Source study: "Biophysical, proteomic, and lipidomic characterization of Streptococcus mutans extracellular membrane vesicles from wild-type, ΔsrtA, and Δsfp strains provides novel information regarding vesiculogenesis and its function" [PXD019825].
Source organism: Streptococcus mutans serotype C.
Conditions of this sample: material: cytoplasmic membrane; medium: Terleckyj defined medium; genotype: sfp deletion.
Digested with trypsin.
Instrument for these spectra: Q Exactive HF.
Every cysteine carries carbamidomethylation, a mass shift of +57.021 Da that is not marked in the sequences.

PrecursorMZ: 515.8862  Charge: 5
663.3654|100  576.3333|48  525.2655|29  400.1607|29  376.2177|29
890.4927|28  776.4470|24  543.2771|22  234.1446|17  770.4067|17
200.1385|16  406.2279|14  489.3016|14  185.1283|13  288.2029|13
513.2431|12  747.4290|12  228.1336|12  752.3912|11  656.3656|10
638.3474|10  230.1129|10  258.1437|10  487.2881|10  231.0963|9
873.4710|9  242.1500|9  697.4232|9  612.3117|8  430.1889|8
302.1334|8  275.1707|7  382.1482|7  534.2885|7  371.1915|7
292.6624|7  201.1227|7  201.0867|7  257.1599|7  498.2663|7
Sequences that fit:
1) DFHIVAETGIHARPATLLVQTASK - fairly confident, 90%
Formula: C115H187N33O34
Calculated monoisotopic mass: 2574.3918 Da
Explained intensity: 15%
Bond coverage: 6 of 23
Protein match: Phosphocarrier protein HPr (ptsH, P45596)
Residues: 5-28
Order not shown by the fragments: D1-H3, A6-V19, T21-A22, S23-K24
Ions assigned: {"b3": 400.1607, "y2": 234.1446, "y4": 406.2279, "b4": 513.2431, "b5": 612.3117, "b3-H2O": 382.1482, "y5": 534.2885}
Apparently also in the isolation window: IATEAGINLSSLTQK, 3+, precursor 515.95. Ions: b2 185.1283, y2 275.1707, y3 376.2177, y4 489.3016, b6 543.2771, y5 576.3333, y6 663.3654, b8 770.4067, y7 776.4470, y8 890.4927